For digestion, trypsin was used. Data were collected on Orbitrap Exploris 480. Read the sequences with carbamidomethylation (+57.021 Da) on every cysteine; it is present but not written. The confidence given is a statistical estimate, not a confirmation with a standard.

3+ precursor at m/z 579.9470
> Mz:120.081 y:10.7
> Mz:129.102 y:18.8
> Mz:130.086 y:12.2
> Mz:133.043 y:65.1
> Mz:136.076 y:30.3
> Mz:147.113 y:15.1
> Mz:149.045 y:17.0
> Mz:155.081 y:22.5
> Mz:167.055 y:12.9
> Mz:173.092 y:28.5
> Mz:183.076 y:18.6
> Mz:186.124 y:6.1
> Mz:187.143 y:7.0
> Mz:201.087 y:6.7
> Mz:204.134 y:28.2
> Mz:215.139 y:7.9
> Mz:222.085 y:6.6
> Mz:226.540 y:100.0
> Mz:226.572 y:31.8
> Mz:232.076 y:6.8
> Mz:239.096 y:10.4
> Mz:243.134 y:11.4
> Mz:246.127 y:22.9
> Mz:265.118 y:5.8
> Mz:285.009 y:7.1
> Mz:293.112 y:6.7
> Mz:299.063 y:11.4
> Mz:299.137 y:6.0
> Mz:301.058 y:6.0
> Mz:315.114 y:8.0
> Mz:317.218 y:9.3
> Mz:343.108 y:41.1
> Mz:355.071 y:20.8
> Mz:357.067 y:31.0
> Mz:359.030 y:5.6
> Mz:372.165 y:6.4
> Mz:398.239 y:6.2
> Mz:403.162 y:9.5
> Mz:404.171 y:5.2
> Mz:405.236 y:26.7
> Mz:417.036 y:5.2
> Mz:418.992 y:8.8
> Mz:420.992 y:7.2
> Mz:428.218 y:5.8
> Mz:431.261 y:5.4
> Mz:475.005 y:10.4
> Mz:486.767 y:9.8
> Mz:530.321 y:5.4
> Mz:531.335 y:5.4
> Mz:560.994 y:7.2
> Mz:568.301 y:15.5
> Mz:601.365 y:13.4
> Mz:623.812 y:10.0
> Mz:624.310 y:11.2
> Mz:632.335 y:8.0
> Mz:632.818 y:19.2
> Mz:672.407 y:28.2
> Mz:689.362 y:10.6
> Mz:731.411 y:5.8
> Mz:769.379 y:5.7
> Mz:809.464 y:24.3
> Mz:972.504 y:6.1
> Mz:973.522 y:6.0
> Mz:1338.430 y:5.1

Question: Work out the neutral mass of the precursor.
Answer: The calculation (m/z − 1.00728) × 3 returns 1736.819 Da.

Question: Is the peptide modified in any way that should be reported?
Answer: None to report.

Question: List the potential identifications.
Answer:
1) EACLEYYHAAVNLGK (prob. 99%)

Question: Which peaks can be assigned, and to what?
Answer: 129.10: y1-H2O; 130.09: y1-NH3; 133.04: imm. C(cam); 136.08: imm. Y; 147.11: y1; 173.09: a2; 183.08: b2-H2O; 186.12: y2-H2O; 201.09: b2; 204.13: y2; 317.22: y3; 343.11: b3-H2O; 372.17: internal YHA; 398.24: internal AVNL; 403.16: internal CLE; 405.24: y8++; 431.26: y4; 486.77: y9++; 568.30: y10++; 601.37: y6; 623.81: y11-H2O++; 624.31: y11-NH3++; 632.82: y11++; 672.41: y7; 689.36: y12++; 769.38: y13++; 809.46: y8

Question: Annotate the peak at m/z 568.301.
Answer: The signal at m/z 568.301 corresponds to y10++, namely the last 10 residues (YYHAAVNLGK), charge 2+.

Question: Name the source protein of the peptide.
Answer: Clavaminate synthase-like protein (DAEQUDRAFT_745198, A0A165QK27, Daedalea quercina), residues 155 to 169 (shared; other genes: 1).

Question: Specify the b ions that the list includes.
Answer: b2.